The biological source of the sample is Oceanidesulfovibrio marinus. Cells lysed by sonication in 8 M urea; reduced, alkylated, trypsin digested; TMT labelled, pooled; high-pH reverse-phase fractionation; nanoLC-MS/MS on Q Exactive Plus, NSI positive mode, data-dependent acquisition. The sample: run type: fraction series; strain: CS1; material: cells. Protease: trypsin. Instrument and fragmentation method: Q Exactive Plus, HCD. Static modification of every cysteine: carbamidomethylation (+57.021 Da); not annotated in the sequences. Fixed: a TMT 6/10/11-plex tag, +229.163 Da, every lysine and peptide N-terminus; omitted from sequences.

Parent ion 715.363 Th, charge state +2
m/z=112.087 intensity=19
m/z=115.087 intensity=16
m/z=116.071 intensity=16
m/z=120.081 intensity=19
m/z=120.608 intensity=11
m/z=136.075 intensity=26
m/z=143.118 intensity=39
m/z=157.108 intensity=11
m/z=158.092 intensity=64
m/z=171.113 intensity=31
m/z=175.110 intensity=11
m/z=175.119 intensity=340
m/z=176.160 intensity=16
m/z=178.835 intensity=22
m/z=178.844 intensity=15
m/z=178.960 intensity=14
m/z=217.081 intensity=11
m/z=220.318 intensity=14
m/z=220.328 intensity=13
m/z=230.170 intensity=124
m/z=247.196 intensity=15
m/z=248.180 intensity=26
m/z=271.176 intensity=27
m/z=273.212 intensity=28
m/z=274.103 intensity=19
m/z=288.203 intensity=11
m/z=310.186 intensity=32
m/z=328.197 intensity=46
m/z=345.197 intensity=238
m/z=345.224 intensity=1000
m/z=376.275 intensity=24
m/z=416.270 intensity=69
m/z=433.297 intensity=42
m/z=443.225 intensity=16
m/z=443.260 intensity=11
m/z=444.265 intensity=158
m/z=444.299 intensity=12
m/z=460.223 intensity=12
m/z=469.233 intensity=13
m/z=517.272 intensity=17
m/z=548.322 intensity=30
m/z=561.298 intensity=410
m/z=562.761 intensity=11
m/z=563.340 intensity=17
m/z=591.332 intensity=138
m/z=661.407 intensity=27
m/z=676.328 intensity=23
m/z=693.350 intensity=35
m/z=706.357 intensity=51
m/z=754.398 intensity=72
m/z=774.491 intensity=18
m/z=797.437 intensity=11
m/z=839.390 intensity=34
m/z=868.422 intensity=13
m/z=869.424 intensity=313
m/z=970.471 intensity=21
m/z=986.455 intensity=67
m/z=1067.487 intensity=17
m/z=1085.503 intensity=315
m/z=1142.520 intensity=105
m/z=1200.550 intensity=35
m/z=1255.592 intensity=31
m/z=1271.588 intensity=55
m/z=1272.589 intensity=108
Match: DVFYDTDGIR (99%)
Share of listed intensity explained: 84%; Cleavages seen: 9 of 9; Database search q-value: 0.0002; Protein match: Histone deacetylase (DQK91_07335, A0A6P1ZJ03); Neutral mass: 1428.711 Da; Stretches of unproven order: none
Annotated peaks: 345.224 -> y3+, 561.298 -> y5+, 175.119 -> y1+, 1085.503 -> b7+, 869.424 -> b5+, 345.197 -> b1+, 444.265 -> b2+, 591.332 -> b3+, 230.170 -> whole tag, 1142.520 -> b8+, 754.398 -> b4+, 416.270 -> a2+, 986.455 -> y8+, 158.092 -> y1-NH3+, 706.357 -> precursor-H2O++, 328.197 -> y3-NH3+, 143.118 -> int GI-CO, 839.390 -> y7+, 171.113 -> int GI, 1255.592 -> b9+, 271.176 -> y2-NH3+, 136.075 -> immonium Y, 676.328 -> y6+, 970.471 -> b6+, 120.081 -> immonium F, 274.103 -> int TDG, 112.087 -> immonium R-NH3, 563.340 -> a3+, 1067.487 -> b7-H2O+, 443.225 -> y4-NH3+, 157.108 -> y1-H2O+, 217.081 -> int DT, 288.203 -> y2+